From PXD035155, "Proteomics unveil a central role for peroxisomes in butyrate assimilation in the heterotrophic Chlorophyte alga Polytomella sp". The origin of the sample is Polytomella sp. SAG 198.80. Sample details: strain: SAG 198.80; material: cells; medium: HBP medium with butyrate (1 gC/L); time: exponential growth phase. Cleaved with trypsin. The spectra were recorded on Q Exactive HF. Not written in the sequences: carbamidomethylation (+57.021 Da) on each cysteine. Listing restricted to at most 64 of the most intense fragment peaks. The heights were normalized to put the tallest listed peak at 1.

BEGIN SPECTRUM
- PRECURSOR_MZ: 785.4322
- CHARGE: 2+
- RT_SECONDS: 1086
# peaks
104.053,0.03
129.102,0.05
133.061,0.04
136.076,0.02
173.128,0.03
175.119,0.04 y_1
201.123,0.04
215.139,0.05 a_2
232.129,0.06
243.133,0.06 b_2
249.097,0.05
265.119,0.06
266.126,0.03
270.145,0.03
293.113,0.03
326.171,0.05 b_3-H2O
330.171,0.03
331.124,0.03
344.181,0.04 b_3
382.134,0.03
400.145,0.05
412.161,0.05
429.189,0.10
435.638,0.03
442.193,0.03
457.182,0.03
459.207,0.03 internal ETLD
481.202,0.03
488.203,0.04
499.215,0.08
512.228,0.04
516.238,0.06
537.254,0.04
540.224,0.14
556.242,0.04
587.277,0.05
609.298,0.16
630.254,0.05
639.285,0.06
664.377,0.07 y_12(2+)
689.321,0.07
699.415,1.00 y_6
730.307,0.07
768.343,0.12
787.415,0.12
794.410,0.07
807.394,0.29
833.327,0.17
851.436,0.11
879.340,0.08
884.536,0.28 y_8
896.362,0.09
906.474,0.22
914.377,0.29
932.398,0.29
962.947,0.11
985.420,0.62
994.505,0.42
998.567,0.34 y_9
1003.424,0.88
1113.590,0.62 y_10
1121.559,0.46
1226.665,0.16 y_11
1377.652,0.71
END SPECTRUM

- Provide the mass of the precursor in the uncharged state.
  Neutral mass: 1568.850 Da; formula: (m/z − 1.00728) × 2.

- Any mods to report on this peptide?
  No, none to report.

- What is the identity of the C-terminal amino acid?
  Arginine, R.

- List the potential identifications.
  #1 LETLDNGKPLNISR - 99%

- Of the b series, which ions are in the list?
  b2 and b3.

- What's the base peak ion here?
  You are looking at y_6 at m/z 699.415, which corresponds to the last 6 residues (PLNISR), charge 1+.